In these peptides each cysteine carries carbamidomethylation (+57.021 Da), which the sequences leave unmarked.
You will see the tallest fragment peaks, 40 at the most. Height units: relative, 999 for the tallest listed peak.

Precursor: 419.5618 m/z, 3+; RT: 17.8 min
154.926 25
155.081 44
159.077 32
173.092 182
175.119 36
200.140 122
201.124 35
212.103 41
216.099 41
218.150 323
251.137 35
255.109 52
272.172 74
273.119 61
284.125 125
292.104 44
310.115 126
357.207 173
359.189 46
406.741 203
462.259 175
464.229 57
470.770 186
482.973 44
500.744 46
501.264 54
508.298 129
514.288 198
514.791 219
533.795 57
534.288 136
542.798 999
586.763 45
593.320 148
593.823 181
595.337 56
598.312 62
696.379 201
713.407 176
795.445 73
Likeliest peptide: ATGSQVTSPRPR, 0.99
Mods: none
Theoretical neutral mass: 1255.6633 Da
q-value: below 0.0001
Taxon: Pseudomonas aeruginosa
Precursor neutral mass: 1255.664 Da
Peak identities: 155.081 [b2-H2O+], 159.077 [int(TG)], 173.092 [b2+], 175.119 [y1+], 201.124 [int(VT)], 212.103 [b3-H2O+], 216.099 [int(SQ)], 255.109 [int(GSQ-H2O)], 272.172 [y2+], 273.119 [int(GSQ)], 357.207 [y6++], 406.741 [y7++], 462.259 [y8-NH3++], 470.770 [y8++], 508.298 [y4-NH3+], 514.288 [y9++], 514.791 [y9++ M+1], 533.795 [y10-H2O++], 534.288 [y10-NH3++], 542.798 [y10++], 593.320 [y11++], 593.823 [y11++ M+1], 595.337 [y5-NH3+], 696.379 [y6-NH3+], 713.407 [y6+], 795.445 [y7-NH3+]

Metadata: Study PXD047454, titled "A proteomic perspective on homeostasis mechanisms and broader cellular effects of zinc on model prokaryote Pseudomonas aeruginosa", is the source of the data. This sample is of Pseudomonas aeruginosa PAO1 origin. Experimental condition: material: cells; medium: M9 minimal medium; time: 16 h (mid-log phase). Enzyme: trypsin. Recorded on Q Exactive.